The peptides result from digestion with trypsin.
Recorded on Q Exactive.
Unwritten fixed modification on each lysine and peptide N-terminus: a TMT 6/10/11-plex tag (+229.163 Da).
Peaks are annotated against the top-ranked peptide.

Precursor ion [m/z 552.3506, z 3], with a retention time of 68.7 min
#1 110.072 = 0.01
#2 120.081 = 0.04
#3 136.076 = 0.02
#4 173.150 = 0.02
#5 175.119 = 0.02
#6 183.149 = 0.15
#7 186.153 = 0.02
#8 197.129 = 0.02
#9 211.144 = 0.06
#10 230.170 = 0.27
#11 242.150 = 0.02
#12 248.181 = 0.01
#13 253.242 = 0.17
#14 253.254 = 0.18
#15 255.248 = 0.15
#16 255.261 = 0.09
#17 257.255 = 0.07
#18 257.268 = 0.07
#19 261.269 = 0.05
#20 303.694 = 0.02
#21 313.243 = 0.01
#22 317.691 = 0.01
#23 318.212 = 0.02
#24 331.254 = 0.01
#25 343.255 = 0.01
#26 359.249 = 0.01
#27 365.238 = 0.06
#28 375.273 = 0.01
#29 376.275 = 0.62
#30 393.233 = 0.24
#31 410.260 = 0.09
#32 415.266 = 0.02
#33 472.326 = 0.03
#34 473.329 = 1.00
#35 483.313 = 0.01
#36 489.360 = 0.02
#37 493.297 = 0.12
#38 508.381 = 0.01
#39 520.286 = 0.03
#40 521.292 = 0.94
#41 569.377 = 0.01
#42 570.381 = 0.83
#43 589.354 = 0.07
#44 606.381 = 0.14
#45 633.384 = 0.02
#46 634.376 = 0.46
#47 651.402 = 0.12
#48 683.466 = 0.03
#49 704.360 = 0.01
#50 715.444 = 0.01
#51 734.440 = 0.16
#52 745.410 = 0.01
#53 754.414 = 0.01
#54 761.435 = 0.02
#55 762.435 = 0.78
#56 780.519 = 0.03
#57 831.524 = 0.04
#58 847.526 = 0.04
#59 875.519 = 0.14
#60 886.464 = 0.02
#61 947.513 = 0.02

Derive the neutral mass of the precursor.
By the relation M = (m/z − 1.00728) × 3, M is 1654.030 Da.

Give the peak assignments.
y(1) 376.275, y(2) 473.329, y(3) 570.381, y(4) 683.466, y(5) 780.519, b(1) 393.233, b(2) 521.292, b(3) 634.376, b(4) 762.435, b(5) 875.519, y(1)-17 359.249, b(4)-17 745.410, a(1) 365.238, a(2) 493.297, a(3) 606.381, a(4) 734.440, a(5) 847.526, int(IP-28) 183.149, int(IP) 211.144, int(QI) 242.150, immonium Y 136.076, cleaved tag 230.170

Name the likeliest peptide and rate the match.
  YQIQIPLPPK (99%)

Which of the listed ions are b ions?
b1, b2, b3, b4 and b5.

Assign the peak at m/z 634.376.
The peak at m/z 634.376 is assigned to b(3), which represents the first 3 residues (YQI), charge 1+.

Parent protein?
26S proteasome regulatory subunit 7 (KIW84_045619, A0A9D4XKM9, Pisum sativum), residues 140 to 149.

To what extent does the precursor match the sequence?
m/z calculated: 552.3481. Resulting error: +4.6 ppm.